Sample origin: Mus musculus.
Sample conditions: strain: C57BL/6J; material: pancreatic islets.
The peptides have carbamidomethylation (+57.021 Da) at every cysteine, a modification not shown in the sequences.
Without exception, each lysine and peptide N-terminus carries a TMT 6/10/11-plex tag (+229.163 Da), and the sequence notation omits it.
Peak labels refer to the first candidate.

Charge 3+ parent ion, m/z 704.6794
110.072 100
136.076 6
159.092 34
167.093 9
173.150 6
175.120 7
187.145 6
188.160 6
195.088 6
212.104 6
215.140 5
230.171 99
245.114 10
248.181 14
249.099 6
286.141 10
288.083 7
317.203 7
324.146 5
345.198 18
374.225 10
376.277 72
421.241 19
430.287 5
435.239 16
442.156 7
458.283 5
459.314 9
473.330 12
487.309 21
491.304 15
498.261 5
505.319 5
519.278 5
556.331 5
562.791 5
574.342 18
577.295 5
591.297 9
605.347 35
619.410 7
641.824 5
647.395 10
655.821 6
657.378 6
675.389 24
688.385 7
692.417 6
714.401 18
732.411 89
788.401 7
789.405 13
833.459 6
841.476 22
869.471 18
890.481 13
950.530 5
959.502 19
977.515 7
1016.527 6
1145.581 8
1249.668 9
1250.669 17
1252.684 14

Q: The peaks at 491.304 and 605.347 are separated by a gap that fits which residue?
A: Here the gap is 114.043, a match for asparagine (N) with its residue mass of 114.043.

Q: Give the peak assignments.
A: 110.072 (imm H); 159.092 (imm W); 167.093 (int. GH-CO); 195.088 (int. GH); 230.171 (intact tag); 286.141 (int. GEV); 317.203 (b_1); 324.146 (int. HW); 374.225 (b_2); 376.277 (y_1); 435.239 (b_7++); 459.314 (a_3); 487.309 (b_3); 491.304 (y_2); 519.278 (b_8-H2O++); 556.331 (b_4-H2O); 562.791 (b_9-H3PO4++); 574.342 (b_4); 591.297 (b_10-H3PO4++); 605.347 (y_3); 641.824 (y_9-H3PO4++); 647.395 (a_5); 655.821 (b_11-H3PO4++); 657.378 (b_5-H2O); 675.389 (b_5); 714.401 (b_6-H2O); 732.411 (b_6); 833.459 (y_5); 841.476 (a_7); 869.471 (b_7); 890.481 (y_6); 959.502 (y_7-H3PO4); 1145.581 (y_8-H3PO4)

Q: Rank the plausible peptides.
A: SGLSTGHWS(ph)GEVNDK (firm, 99%)